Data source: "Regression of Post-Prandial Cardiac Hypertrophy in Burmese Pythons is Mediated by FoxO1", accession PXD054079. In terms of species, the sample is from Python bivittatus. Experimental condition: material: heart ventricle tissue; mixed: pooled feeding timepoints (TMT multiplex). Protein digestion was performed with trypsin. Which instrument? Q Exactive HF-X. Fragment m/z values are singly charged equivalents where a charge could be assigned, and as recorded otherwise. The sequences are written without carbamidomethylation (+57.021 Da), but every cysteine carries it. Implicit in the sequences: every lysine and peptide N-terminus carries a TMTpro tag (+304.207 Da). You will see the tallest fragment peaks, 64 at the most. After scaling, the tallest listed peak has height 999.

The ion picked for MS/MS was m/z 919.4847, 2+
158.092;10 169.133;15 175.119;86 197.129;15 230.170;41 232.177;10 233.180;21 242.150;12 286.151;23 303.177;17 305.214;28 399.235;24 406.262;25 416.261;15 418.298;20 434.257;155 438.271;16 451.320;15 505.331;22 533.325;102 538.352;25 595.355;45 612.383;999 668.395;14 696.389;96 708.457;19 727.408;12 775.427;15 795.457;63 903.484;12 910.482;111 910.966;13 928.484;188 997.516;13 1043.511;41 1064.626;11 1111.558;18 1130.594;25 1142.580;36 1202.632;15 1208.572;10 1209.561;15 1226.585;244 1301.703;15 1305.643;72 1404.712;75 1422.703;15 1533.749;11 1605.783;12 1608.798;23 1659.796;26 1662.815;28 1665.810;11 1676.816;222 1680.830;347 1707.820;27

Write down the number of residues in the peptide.
Its length is 13 residues.

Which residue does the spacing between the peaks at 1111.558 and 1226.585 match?
The gap amounts to 115.027; the matching residue is aspartate (D) at residue mass 115.027.

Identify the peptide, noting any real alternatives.
EVYVDSNDPVLQR [secure]

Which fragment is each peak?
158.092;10[y1-NH3] 169.133;15[int(PV-CO)] 175.119;86[y1] 197.129;15[int(PV)] 230.170;41[unassigned] 232.177;10[unassigned] 233.180;21[unassigned] 242.150;12[int(LQ)] 286.151;23[y2-NH3] 303.177;17[y2] 305.214;28[intact tag] 399.235;24[y3-NH3] 406.262;25[a1] 416.261;15[y3] 418.298;20[unassigned] 434.257;155[b1] 438.271;16[int(PVLQ)] 451.320;15[unassigned] 505.331;22[a2] 533.325;102[b2] 538.352;25[unassigned] 595.355;45[y5-NH3] 612.383;999[y5] 668.395;14[a3] 696.389;96[b3] 708.457;19[unassigned] 727.408;12[y6] 775.427;15[unassigned] 795.457;63[b4] 903.484;12[unassigned] 910.482;111[b5] 910.966;13[precursor-NH3++] 928.484;188[y8] 997.516;13[b6] 1043.511;41[y9] 1064.626;11[unassigned] 1111.558;18[b7] 1130.594;25[unassigned] 1142.580;36[y10] 1202.632;15[unassigned] 1208.572;10[b8-H2O] 1209.561;15[b8-NH3] 1226.585;244[b8] 1301.703;15[unassigned] 1305.643;72[y11] 1404.712;75[y12] 1422.703;15[b10] 1533.749;11[unassigned] 1605.783;12[unassigned] 1608.798;23[unassigned] 1659.796;26[unassigned] 1662.815;28[unassigned] 1665.810;11[unassigned] 1676.816;222[unassigned] 1680.830;347[unassigned] 1707.820;27[unassigned]

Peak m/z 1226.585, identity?
Ion: b8. m/z: 1226.585. Corresponds to the first 8 residues (EVYVDSND), charge 1+.